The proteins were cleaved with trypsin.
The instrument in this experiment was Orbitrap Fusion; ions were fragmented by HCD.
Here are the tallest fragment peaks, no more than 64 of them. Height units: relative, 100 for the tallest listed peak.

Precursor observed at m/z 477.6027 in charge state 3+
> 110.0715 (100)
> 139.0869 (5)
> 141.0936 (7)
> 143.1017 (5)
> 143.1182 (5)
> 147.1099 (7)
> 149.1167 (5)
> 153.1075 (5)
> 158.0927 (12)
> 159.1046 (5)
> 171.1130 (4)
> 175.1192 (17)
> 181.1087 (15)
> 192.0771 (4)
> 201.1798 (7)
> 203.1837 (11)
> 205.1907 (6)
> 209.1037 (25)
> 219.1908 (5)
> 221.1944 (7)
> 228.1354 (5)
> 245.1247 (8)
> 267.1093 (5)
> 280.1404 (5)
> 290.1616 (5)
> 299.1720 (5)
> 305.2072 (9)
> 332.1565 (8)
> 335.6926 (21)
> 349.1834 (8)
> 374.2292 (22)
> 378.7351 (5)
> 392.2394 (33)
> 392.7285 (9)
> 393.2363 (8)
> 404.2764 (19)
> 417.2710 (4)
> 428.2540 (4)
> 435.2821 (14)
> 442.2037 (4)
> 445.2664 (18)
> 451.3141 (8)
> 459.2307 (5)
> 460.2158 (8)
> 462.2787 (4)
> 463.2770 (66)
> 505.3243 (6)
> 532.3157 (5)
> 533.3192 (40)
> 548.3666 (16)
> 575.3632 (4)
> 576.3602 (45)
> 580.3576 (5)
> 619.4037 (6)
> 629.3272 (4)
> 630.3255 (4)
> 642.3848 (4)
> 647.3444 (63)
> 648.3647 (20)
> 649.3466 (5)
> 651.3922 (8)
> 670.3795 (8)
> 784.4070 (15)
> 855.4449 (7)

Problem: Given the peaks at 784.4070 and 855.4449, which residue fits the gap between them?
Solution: The step is 71.0379; alanine (A) has residue mass 71.0371 and matches it.

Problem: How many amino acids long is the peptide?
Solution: 11 residues.

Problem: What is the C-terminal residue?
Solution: It is arginine (R).

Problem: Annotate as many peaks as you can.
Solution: 175.1192 y1; 349.1834 y3; 647.3444 y6; 784.4070 y7; 855.4449 y8; 392.2394 b1; 463.2770 b2; 576.3602 b3; 392.7285 b5++; 428.2540 b6++; 158.0927 y1-NH3; 245.1247 y2-NH3; 332.1565 y3-NH3; 459.2307 y4-H2O; 460.2158 y4-NH3; 280.1404 y5-NH3++; 629.3272 y6-H2O; 630.3255 y6-NH3; 445.2664 b2-H2O; 435.2821 a2; 548.3666 a3; 143.1182 internal AV-CO; 171.1130 internal AV; 181.1087 internal AH-CO; 209.1037 internal AH; 228.1354 internal VQ; 299.1720 internal AVQ; 110.0715 H immonium

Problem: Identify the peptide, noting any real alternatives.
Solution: {"(itraq8)-SALAHAVQSSR": "secure, 99%"}

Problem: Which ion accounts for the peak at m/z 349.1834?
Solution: The peak at m/z 349.1834 is the ion y3, which here means the last 3 residues (SSR), charge 1+.

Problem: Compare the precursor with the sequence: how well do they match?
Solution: Theory gives m/z 477.6054; the error is then -5.7 ppm.

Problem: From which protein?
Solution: Myosin-4 (MYH4, Q9TV62), residues 1329 to 1339 (shared; other genes: 11).

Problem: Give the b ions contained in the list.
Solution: b1, b2, b3, b5 and b6.